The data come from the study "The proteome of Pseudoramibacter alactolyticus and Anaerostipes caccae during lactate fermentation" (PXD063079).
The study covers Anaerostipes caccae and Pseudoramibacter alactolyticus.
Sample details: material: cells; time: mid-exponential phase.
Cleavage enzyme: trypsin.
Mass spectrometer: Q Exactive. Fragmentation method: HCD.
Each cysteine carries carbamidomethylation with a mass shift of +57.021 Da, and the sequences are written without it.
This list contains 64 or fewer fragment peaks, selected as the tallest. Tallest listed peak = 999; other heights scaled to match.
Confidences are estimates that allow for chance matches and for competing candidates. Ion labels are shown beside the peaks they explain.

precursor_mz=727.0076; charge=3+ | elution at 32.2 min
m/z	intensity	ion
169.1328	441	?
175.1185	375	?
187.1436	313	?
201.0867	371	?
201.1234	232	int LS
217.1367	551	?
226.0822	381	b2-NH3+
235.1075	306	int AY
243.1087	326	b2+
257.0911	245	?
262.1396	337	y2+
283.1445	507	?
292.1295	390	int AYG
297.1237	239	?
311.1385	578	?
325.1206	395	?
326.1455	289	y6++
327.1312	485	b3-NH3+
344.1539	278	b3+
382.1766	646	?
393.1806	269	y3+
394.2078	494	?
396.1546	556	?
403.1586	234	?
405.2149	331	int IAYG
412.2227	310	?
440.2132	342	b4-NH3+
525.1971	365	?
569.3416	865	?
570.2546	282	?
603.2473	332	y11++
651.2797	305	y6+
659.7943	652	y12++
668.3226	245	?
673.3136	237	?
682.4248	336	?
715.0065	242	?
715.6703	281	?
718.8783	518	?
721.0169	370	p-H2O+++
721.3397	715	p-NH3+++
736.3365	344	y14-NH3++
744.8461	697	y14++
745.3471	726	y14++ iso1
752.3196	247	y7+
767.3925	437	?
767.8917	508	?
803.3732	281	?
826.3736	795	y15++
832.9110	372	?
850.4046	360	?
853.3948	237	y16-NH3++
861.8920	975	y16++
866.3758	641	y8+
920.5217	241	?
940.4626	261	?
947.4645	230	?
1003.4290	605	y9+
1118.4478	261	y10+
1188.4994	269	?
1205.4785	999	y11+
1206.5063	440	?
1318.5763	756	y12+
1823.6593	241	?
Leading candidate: QNTIAYGILSDHNTSGNMDK
Assignment confidence: firm
Share of listed intensity explained: 51%
Cleavages seen: 14 of 19
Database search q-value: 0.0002
Protein: Aconitase domain protein (ANACAC_01202, B0MCB1)
Residues: 41-60
Measured neutral mass: 2178.001 Da